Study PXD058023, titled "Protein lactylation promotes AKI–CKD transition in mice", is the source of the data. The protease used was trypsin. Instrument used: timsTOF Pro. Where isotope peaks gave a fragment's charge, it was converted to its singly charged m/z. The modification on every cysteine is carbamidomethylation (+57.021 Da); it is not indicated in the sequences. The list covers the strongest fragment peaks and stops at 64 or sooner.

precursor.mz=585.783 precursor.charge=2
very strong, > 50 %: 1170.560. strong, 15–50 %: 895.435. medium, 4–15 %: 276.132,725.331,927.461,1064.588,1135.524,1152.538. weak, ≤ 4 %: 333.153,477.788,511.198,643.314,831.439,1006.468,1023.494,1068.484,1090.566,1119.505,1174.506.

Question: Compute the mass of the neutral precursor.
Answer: It comes to 1169.551 Da, via (m/z − 1.00728) × 2.

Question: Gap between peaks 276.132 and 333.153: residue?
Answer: The difference is 57.021, which corresponds to glycine (G), residue mass 57.021.

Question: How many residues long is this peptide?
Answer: The peptide has 9 residues.

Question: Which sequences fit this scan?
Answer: FQGIK(+86.04)M(+15.99)CGK [0.90]

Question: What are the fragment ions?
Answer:
276.132: b2+
333.153: b3+
511.198: y4+
725.331: y5+
831.439: y7-CH4SO+
895.435: y7+
1023.494: y8+
1170.560: prec+

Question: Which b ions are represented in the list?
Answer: b2 and b3.

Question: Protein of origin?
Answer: Calbindin (Calb1, P12658), residues 181 to 189.

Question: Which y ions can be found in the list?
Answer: y4, y5, y7 and y8.

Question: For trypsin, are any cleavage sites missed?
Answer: No site was missed.